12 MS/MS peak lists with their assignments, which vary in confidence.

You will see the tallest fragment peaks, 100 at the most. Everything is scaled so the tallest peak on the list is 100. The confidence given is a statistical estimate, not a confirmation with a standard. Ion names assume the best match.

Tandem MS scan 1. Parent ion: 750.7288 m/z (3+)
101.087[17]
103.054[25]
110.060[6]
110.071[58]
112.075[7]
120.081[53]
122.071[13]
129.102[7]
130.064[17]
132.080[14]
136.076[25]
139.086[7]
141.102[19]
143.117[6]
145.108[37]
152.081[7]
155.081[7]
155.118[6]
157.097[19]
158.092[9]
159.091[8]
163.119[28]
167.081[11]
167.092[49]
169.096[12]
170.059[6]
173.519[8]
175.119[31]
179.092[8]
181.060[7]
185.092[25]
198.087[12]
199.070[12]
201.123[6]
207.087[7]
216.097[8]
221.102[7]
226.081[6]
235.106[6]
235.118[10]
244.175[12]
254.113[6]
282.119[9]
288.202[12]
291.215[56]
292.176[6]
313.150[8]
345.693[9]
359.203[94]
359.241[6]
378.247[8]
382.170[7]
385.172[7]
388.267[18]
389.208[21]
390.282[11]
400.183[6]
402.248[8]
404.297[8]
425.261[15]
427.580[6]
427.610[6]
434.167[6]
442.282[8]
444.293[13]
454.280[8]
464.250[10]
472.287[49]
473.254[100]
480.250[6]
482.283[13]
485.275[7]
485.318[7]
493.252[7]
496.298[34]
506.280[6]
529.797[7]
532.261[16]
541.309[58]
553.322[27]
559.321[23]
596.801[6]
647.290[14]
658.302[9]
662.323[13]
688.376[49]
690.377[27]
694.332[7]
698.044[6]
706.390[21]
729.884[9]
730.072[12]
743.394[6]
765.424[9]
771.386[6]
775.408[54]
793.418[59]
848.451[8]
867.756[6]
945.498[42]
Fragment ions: y1 +R (175.119), y2 +L (288.202), y3 +H (425.261), y4 +A (496.298), y5 +H(cam) (690.377), y5 2+ (345.693), y6 2+ +S (389.208), y7 +A (848.451), y8 +P (945.498), y8 2+ (473.254), y9 2+ +L (529.797), b1 +(itraq4)-V (244.175), b2 +D (359.203), b3 +L (472.287), b4 +S (559.321), b5 +F (706.390), b6 +S (793.418), y1-NH3 (158.092), y8-H2O 2+ (464.250), b3-H2O (454.280), b4-H2O (541.309), b5-H2O (688.376), b6-H2O (775.408), a3 (444.293), a6 (765.424), int PA-CO (141.102), int SP-CO (157.097), int SP-H2O (167.081), int PA (169.096), int SP (185.092), int SQ-H2O (198.087), int LS (201.123), int SQ (216.097), int SF (235.106), int SH(cam) (282.119), int PSQ (313.150), int SPSQ (400.183), int PASH(cam)AH (658.302), imm. H (110.071), imm. F (120.081), cleaved tag (145.108)
Candidates, best first: {"(itraq4)-VDLSFSPSQSLPASH(cam)AHLR": "about even, 45%", "(itraq4)-VDLSFSPSQSLPASHAH(cam)LR": "less likely, 25%"}
The peaks do not settle the modification site.
Measured neutral mass: 2249.165 Da

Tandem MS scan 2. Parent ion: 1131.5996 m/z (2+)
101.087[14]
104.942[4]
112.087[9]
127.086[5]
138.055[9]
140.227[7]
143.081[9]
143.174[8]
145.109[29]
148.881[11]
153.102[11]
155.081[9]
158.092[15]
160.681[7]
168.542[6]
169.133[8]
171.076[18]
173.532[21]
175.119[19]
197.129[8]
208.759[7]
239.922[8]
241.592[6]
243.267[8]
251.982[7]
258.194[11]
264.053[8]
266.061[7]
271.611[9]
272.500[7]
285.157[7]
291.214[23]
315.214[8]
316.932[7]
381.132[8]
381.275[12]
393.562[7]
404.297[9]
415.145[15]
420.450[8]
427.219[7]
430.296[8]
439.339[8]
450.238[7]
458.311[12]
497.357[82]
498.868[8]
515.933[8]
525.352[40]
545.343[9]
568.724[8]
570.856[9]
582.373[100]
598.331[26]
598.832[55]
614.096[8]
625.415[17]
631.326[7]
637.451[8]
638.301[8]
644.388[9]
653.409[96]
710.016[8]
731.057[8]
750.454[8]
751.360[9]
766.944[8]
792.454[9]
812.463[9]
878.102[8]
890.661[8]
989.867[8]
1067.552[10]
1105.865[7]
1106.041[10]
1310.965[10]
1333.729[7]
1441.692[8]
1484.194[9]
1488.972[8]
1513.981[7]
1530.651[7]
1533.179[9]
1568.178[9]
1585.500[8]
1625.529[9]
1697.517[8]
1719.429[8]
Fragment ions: y1 +R (175.119), y4 +IGI (458.311), y5 +S (545.343), y8 +PP(ox)G (812.463), y12 2+ (598.331), b1 +(itraq4)-L (258.194), b2 +G (315.214), b4 +PL (525.352), b5 +G (582.373), b6 +A (653.409), b10 (1067.552), y1-NH3 (158.092), a4 (497.357), a6 (625.415), int P(ox)GED (415.145), imm. R-NH3 (112.087), cleaved tag (145.109)
Candidates, best first: {"(itraq4)-LGPLGAP(ox)GEDGRP(ox)GPP(ox)GSIGIR": "less likely, 35%"}
Measured neutral mass: 2261.185 Da

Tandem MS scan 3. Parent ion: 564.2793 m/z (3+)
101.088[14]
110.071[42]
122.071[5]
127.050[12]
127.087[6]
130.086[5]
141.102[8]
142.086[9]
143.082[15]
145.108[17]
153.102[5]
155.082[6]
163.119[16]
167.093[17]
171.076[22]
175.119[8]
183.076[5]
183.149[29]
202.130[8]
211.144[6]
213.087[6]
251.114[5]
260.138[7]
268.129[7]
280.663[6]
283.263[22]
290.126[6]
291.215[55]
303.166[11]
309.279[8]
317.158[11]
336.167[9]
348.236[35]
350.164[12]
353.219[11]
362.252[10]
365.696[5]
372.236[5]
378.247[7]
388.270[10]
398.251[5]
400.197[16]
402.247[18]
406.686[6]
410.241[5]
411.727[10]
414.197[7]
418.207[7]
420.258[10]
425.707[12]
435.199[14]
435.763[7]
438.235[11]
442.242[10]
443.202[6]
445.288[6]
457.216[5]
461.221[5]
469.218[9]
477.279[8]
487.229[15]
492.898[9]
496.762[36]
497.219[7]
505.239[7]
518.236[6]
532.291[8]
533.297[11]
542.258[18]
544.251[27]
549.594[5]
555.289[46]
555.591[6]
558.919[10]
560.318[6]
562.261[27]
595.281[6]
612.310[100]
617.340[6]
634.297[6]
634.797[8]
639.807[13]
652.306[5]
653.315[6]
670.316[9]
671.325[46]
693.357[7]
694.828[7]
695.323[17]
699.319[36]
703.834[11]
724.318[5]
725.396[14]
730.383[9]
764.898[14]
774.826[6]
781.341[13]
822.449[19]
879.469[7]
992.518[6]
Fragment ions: y1 +R (175.119), y4 +P(ox)GP (442.242), y5 +P(ox) (555.289), y6 +G (612.310), y7 +I (725.396), y8 +P (822.449), y8 2+ (411.727), y9 +G (879.469), y10 +P(ox) (992.518), y10 2+ (496.762), b1 +(itraq4)-D (260.138), b2 +G (317.158), b3 +T (418.207), b4 +S (505.239), b5 +G (562.261), b6 +H (699.319), b6 2+ (350.164), b7 2+ +P(ox) (406.686), b8 2+ +G (435.199), y6-NH3 (595.281), b3-H2O (400.197), b4-H2O (487.229), b5-H2O (544.251), a6 (671.325), int P(ox)GP (268.129), int P(ox)GPIG (438.235), imm. H (110.071), cleaved tag (145.108)
Candidates, best first: {"(itraq4)-DGTSGHP(ox)GPIGP(ox)P(ox)GPR": "more likely than not, 65%", "(itraq4)-DGTSGHP(ox)GPIGPP(ox)GP(ox)R": "less likely, 5%"}
The peaks do not settle the modification site.
Measured neutral mass: 1689.816 Da

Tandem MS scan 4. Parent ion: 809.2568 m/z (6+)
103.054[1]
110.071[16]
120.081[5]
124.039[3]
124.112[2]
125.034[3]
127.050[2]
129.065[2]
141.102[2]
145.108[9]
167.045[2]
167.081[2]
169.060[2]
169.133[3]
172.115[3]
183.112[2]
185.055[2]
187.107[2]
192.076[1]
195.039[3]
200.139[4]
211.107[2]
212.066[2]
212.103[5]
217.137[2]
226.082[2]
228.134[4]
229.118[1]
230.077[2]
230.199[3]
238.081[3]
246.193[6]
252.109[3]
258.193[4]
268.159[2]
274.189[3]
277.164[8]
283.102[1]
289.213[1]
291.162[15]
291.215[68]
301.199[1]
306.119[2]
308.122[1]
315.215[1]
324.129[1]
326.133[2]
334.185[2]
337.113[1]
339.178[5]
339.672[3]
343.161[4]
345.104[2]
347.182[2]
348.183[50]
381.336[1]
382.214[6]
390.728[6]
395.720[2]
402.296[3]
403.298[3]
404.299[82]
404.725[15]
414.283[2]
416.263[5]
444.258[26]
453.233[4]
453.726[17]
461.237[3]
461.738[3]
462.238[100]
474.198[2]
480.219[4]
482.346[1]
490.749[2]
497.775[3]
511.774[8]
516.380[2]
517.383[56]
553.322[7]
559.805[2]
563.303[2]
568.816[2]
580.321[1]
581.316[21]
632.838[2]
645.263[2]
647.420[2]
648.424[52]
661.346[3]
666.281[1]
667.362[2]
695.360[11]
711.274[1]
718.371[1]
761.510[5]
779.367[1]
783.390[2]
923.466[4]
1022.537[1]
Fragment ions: y1 +K(itraq4) (291.215), y2 +I (404.299), y3 +L (517.383), y4 +M (648.424), y5 +I (761.510), b1 +(itraq4)-L (258.193), b2 +G (315.215), b3 +E (444.258), y1-NH3 (274.189), a1 (230.199), a3 (416.263), int NI-CO (200.139), int VE-H2O (211.107), int NI (228.134), int VE (229.118), int DN (230.077), int VHP (334.185), int DNI (343.161), imm. H (110.071), imm. F (120.081), cleaved tag (145.108)
Candidates, best first: {"(itraq4)-LGEDNINVVEGNEQFISASK(itraq4)SIVHPSYNSNTLNNDIMLIK(itraq4) selected as M+1": "about even, 45%"}
Measured neutral mass: 4849.497 Da (M+1 peak)

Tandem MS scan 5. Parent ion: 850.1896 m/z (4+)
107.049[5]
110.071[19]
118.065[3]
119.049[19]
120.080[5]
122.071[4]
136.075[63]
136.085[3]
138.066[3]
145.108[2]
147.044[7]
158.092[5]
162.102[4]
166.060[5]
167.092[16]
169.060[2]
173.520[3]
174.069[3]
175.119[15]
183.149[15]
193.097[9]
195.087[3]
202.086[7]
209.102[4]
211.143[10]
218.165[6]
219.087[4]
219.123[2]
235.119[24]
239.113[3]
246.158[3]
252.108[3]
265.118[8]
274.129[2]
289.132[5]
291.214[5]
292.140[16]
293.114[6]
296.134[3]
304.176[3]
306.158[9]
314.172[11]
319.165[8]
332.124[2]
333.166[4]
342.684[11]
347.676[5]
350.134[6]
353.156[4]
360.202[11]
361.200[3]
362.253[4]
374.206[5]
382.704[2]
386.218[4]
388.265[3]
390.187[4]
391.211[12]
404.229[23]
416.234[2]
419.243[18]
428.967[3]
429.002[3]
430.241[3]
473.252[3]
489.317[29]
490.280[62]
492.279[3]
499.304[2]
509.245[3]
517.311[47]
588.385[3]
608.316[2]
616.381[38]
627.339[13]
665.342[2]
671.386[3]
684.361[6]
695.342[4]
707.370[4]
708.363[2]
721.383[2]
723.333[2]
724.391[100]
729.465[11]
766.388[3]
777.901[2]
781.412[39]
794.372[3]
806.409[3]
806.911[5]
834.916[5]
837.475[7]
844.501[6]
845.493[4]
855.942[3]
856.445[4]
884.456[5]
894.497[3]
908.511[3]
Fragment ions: y1 +R (175.119), y2 +M (306.158), y3 +I (419.243), y4 +A (490.280), y5 +H (627.339), y5 2+ (314.172), y6 +P (724.391), y7 +L (837.475), y8 +A (908.511), b1 +(itraq4)-T (246.158), b3 +TG (404.229), b4 +I (517.311), b5 +V (616.381), b6 +L (729.465), b7 +D (844.501), b14 2+ (777.901), b15 2+ +N (834.916), b16 2+ +V (884.456), y1-NH3 (158.092), y2-NH3 (289.132), y4-NH3 (473.252), y6-NH3 (707.370), y14-H2O 2+ (806.911), y15-H2O 2+ (856.445), b3-H2O (386.218), b4-H2O (499.304), a1 (218.165), a4 (489.317), a5 (588.385), int PI-CO (183.149), int HA (209.102), int PI (211.143), int PH (235.119), int YE-CO (265.118), int YE (293.114), int TH(cam) (296.134), int YEG-H2O (332.124), int YEG (350.134), int PIY (374.206), int VTH(cam)N (509.245), int PIYEGY (723.333), imm. H (110.071), imm. Y (136.075), cleaved tag (145.108)
Candidates, best first: {"(itraq4)-TTGIVLDSGDGVTH(cam)NVPIYEGYALPHAIMR": "about even, 60%", "(itraq4)-TTGIVLDSGDGVTHNVPIYE(cam)GYALPHAIMR": "less likely, 5%", "(itraq4)-TTGIVLDSGD(cam)GVTHNVPIYEGYALPHAIMR": "less likely, 5%"}
The peaks do not settle the modification site.
Measured neutral mass: 3396.729 Da

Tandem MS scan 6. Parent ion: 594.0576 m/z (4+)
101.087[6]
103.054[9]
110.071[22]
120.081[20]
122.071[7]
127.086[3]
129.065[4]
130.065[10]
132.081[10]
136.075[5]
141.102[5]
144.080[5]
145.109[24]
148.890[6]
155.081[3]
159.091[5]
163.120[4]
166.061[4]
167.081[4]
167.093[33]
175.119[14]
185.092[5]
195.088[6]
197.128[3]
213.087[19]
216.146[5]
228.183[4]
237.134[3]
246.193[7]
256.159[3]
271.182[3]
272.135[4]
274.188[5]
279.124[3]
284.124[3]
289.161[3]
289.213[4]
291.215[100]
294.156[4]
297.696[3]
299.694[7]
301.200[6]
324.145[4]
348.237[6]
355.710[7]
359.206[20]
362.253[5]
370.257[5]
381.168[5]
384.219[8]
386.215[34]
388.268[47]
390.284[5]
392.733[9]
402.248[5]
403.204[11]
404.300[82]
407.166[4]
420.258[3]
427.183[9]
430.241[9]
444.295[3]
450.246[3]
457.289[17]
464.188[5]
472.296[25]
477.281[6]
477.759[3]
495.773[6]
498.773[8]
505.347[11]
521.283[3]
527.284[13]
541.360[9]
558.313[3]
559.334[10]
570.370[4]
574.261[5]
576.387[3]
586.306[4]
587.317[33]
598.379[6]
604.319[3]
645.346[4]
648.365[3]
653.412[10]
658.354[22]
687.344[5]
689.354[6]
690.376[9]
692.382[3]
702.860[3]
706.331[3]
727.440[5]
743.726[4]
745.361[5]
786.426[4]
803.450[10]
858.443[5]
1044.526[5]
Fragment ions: y1 +K(itraq4) (291.215), y2 +L (404.300), y3 +H(cam) (598.379), y3 2+ (299.694), y4 2+ +W (392.733), y5 2+ +D (450.246), y6 2+ +P (498.773), y7 2+ +G (527.284), y9 2+ +VH (645.346), y10 2+ +D (702.860), y13 2+ +PDV (858.443), b2 +(itraq4)-VD (359.206), b4 +ID (587.317), b5 +A (658.354), y1-NH3 (274.188), y4-NH3 2+ (384.219), a3 (444.295), int DAP (284.124), int VHG (294.156), int HGPD (407.166), int PDVD (427.183), int PDWH(cam)L (706.331), imm. H (110.071), imm. W (159.091), cleaved tag (145.109)
Candidates, best first: {"(itraq4)-VDIDAPDVDVHGPDWH(cam)LK(itraq4)": "more likely than not, 65%", "(itraq4)-VDIDAPDVDVHGPD(cam)WHLK(itraq4)": "less likely, 5%"}
The peaks do not settle the modification site.
Measured neutral mass: 2372.201 Da

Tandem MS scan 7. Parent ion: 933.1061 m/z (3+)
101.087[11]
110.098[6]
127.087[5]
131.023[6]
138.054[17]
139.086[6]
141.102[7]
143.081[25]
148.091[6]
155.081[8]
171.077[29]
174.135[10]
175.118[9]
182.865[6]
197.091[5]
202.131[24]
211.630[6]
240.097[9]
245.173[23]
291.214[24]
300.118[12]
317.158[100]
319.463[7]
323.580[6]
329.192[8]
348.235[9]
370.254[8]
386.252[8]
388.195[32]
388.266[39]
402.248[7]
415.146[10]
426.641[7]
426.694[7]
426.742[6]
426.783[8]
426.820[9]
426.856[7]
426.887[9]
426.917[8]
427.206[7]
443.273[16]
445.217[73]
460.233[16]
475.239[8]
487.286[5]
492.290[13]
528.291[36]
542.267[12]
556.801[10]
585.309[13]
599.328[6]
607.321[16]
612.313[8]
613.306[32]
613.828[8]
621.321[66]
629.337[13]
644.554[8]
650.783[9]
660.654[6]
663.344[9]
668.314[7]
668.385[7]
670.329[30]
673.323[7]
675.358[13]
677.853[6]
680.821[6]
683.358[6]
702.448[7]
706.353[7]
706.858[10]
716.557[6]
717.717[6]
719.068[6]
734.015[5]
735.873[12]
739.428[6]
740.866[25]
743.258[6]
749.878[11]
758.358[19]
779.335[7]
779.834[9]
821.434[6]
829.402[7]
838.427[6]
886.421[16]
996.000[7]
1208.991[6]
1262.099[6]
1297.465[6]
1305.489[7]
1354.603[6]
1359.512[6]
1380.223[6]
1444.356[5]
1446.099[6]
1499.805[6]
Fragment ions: y1 +R (175.118), y3 +GP (329.192), y4 +M (460.233), y7 +P(ox)GQ (758.358), y8 +A (829.402), y9 +G (886.421), b1 +(itraq4)-G (202.131), b2 +D (317.158), b3 +A (388.195), b4 +G (445.217), b5 +P (542.267), b6 +A (613.306), b7 +G (670.329), b9 2+ +P(ox)K(itraq4) (528.291), b10 2+ +G (556.801), b11 2+ +E (621.321), b12 2+ +P(ox) (677.853), b13 2+ +G (706.353), b14 2+ +S (749.878), b4-H2O (427.206), b11-H2O 2+ (612.313), b14-H2O 2+ (740.866), a1 (174.135), a6 (585.309), int GP-CO (127.087), int GP(ox)-CO (143.081), int GP (155.081), int GP(ox) (171.077), int GEP(ox) (300.118), int P(ox)K(itraq4) (386.252), int GP(ox)K(itraq4) (443.273), int PAGP(ox)K(itraq4)G (668.385), b13 2+ 13C (706.858)
Candidates, best first: {"(itraq4)-GDAGPAGP(ox)K(itraq4)GEP(ox)GSP(ox)GENGAP(ox)GQMGPR": "more likely than not, 75%"}
Measured neutral mass: 2796.296 Da

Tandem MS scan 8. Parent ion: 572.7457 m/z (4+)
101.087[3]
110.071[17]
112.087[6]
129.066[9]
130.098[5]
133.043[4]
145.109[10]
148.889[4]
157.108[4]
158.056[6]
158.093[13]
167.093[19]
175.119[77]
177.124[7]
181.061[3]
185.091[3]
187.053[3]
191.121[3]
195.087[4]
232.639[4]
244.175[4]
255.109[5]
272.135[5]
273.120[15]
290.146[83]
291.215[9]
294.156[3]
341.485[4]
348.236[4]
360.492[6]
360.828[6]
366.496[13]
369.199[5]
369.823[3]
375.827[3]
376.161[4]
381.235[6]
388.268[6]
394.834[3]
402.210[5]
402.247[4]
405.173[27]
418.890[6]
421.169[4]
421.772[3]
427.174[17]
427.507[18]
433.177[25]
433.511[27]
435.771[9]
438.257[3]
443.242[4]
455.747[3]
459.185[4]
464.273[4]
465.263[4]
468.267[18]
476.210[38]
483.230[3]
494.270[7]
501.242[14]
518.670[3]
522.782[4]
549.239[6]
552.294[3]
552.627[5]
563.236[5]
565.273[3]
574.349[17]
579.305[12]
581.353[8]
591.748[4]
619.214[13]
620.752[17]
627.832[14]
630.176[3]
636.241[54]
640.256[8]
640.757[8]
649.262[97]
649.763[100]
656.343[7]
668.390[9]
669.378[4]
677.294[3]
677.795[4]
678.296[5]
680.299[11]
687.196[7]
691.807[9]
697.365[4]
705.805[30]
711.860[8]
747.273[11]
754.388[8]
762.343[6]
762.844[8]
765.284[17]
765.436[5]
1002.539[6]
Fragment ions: y1 +R (175.119), y2 +D (290.146), y3 +D (405.173), y4 +A (476.210), y5 +C(cam) (636.241), y6 +E (765.284), b1 +(itraq4)-V (244.175), b2 +H (381.235), b2 2+ (191.121), b7 2+ (563.236), b7 3+ (375.827), b8 2+ +G (591.748), b8 3+ (394.834), b9 2+ +D (649.262), b9 3+ (433.177), b10 2+ +L (705.805), b11 2+ +L (762.343), y1-H2O (157.108), y1-NH3 (158.093), y2-H2O (272.135), y2-NH3 (273.120), y4-NH3 (459.185), y5-NH3 (619.214), y6-H2O (747.273), b3-H2O (464.273), b3-H2O 2+ (232.639), b9-H2O 2+ (640.256), imm. H (110.071), imm. R-NH3 (112.087), imm. C(cam) (133.043), cleaved tag (145.109), b7 3+ 13C (376.161), b9 3+ 13C (433.511), b9-H2O 2+ 13C (640.757), b9 2+ 13C (649.763), b11 2+ 13C (762.844)
Candidates, best first: {"(itraq4)-VHTEC(cam)C(cam)H(cam)GDLLEC(cam)ADDR": "about even, 55%", "(itraq4)-VHTE(cam)C(cam)C(cam)HGDLLEC(cam)ADDR": "less likely, 15%"}
The peaks do not settle the modification site.
Measured neutral mass: 2286.954 Da

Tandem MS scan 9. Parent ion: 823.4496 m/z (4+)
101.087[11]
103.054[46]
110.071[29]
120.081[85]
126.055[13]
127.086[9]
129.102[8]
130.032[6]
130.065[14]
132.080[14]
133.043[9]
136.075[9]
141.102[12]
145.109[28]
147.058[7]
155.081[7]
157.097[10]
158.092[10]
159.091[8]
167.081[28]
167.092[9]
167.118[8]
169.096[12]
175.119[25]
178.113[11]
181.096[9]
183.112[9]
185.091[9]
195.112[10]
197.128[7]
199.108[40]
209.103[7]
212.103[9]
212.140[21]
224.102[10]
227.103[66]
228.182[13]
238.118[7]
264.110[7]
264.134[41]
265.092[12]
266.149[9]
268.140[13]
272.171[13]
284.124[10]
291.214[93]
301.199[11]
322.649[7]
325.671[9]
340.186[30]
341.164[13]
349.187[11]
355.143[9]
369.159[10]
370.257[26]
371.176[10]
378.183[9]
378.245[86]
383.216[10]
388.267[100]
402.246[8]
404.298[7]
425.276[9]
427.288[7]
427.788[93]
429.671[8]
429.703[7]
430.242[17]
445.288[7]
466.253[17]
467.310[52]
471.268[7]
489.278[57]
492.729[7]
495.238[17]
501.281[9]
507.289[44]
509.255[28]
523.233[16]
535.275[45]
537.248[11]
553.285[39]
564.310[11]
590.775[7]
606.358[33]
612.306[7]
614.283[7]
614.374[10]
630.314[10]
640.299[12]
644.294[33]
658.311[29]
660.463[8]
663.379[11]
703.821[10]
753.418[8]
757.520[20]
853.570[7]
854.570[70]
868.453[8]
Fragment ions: y1 +K(itraq4) (291.214), y2 +P (388.267), y3 +K(itraq4) (660.463), y4 +P (757.520), y5 +P (854.570), y5 2+ (427.788), b2 +(itraq4)-TH (383.216), b4 +TC(cam) (644.294), b4 2+ (322.649), b5 2+ +P (371.176), b9 2+ (590.775), b11 2+ +PE (703.821), y2-H2O (370.257), b3-H2O (466.253), int GGP (212.103), int PAP (266.149), int PEL (340.186), int C(cam)PP (355.143), int PPC(pam) (369.159), int PPK(itraq4) (467.310), int PPC(pam)PA (537.248), int FPPK(itraq4) (614.374), imm. H (110.071), imm. F (120.081), imm. C(cam) (133.043), cleaved tag (145.109)
Candidates, best first: {"(itraq4)-THTC(cam)PPC(pam)PAPELLGGPSVFLFPPK(itraq4)PK(itraq4)": "less likely, 35%"}
Measured neutral mass: 3289.769 Da

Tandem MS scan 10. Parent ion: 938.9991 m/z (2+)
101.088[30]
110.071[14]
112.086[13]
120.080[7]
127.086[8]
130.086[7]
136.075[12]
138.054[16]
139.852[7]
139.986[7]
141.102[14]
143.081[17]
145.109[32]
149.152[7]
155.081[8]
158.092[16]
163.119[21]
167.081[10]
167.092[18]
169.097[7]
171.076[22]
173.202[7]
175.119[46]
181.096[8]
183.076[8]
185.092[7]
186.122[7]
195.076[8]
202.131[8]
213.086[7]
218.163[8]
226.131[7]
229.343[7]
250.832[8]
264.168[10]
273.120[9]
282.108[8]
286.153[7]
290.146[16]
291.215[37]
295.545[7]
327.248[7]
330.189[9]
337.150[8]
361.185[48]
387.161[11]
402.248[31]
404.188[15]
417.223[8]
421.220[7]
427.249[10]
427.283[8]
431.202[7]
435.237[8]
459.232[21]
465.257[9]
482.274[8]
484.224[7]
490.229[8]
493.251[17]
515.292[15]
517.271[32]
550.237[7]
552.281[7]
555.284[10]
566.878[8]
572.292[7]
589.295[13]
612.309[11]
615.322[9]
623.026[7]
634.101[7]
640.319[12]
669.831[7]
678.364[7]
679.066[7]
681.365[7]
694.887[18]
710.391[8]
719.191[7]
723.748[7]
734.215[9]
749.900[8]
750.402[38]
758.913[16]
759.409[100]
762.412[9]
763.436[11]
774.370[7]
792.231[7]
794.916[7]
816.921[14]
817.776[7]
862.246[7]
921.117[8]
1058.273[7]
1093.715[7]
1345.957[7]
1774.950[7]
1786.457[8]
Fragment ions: y1 +R (175.119), y2 +D (290.146), y3 +N (404.188), y4 +L (517.271), y6 +QE (774.370), y11 2+ (758.913), b2 +(itraq4)-TN(deam) (361.185), b3 +E (490.229), b4 +K(itraq4) (762.412), y1-NH3 (158.092), y2-NH3 (273.120), y3-NH3 (387.161), y11-H2O 2+ (749.900), y11-NH3 2+ (750.402), a1 (218.163), imm. R-NH3 (112.086), cleaved tag (145.109)
Candidates, best first: {"(itraq4)-TN(deam)EK(itraq4)VELQELNDR": "almost certain, 99%"}
Monoisotopic mass: 1875.9782 Da | Bond coverage: 8 of 12 | Measured neutral mass: 1875.984 Da | Order taken from the database: T1-N2, V5-L7, Q8-E9

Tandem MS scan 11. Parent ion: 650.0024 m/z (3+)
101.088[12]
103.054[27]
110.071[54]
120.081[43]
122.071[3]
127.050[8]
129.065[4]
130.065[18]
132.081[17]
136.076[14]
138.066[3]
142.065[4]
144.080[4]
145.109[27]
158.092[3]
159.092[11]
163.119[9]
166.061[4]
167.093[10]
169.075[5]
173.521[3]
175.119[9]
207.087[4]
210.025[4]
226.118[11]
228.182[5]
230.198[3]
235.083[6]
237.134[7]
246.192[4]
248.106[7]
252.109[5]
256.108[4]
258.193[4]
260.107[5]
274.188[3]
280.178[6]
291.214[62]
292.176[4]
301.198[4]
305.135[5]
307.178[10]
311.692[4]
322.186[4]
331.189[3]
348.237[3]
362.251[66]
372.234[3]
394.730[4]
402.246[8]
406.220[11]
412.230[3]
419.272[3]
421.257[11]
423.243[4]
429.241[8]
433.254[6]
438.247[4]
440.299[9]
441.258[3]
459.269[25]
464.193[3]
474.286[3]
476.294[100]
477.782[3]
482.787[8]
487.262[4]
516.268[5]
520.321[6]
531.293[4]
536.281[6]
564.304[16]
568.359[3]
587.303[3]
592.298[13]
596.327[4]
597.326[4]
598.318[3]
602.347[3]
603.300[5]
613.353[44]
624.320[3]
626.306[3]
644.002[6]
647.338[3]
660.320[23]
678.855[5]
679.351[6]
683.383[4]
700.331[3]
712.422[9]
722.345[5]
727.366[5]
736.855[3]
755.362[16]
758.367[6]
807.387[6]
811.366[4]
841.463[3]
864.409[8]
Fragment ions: y1 +K(itraq4) (291.214), y2 +A (362.251), y3 +N (476.294), y4 +H (613.353), y4 2+ (307.178), y5 +V (712.422), y6 +E (841.463), y10 2+ (597.326), y11 2+ +Y (678.855), b1 +(itraq4)-F (292.176), b2 +N (406.220), b3 +W (592.298), b4 +Y (755.362), b11 2+ (736.855), y1-NH3 (274.188), y3-NH3 (459.269), y4-NH3 (596.327), y6-H2O 2+ (412.230), a3 (564.304), a4 (727.366), prec-H2O 3+ (644.002), int VH (237.134), int HN (252.109), int NWY (464.193), imm. H (110.071), imm. F (120.081), imm. Y (136.076), imm. W (159.092), cleaved tag (145.109), y11 2+ 13C (679.351)
Candidates, best first: {"(itraq4)-FNWYVD(-h2o)GVEVHNAK(itraq4)": "more likely than not, 70%", "(itraq4)-FNWYVDGVE(-h2o)VHNAK(itraq4)": "less likely, 15%"}
The peaks do not settle the modification site.
Measured neutral mass: 1946.985 Da

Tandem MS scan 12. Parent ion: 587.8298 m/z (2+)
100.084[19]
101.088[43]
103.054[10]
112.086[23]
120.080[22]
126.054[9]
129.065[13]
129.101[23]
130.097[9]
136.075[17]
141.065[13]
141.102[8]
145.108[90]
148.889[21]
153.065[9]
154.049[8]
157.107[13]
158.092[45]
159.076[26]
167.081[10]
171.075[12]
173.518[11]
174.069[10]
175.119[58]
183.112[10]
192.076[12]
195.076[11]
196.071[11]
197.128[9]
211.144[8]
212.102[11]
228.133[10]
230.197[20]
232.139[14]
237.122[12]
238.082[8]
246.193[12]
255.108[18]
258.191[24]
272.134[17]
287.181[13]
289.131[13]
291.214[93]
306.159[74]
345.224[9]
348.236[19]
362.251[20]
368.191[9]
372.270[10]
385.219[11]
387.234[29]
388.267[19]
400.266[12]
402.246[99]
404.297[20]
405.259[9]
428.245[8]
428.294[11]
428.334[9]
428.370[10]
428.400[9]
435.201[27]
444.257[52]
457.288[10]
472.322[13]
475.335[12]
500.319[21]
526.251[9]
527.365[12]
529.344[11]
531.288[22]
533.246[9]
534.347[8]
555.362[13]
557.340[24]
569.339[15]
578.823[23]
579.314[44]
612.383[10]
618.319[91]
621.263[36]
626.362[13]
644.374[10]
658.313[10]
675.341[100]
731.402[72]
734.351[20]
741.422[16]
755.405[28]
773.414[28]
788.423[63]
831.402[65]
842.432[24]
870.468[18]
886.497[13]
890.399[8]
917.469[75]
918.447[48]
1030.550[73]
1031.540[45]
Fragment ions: y1 +R (175.119), y3 +LN (402.246), y4 +E (531.288), y5 +S (618.319), y6 +I (731.402), y7 +E(cam) (917.469), b1 +(itraq4)-I (258.191), b2 +E(cam) (444.257), b3 +I (557.340), b4 +S (644.374), b5 +E (773.414), b6 +L (886.497), y1-H2O (157.107), y1-NH3 (158.092), y2-NH3 (272.134), y3-NH3 (385.219), b4-H2O (626.362), b5-H2O (755.405), a1 (230.197), a3 (529.344), prec-H2O 2+ (578.823), prec-NH3 2+ (579.314), imm. R-NH3 (112.086), cleaved tag (145.108)
Candidates, best first: {"(itraq4)-IE(cam)ISELNR": "more likely than not, 70%"}
Measured neutral mass: 1173.645 Da

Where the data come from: organism=Homo sapiens. Recorded for this sample: material: brain vessel tissue; groups in itraq mix: control and three intracranial aneurysm subgroups (pooled). The digestion used trypsin. How were the spectra acquired? On LTQ Orbitrap, using HCD.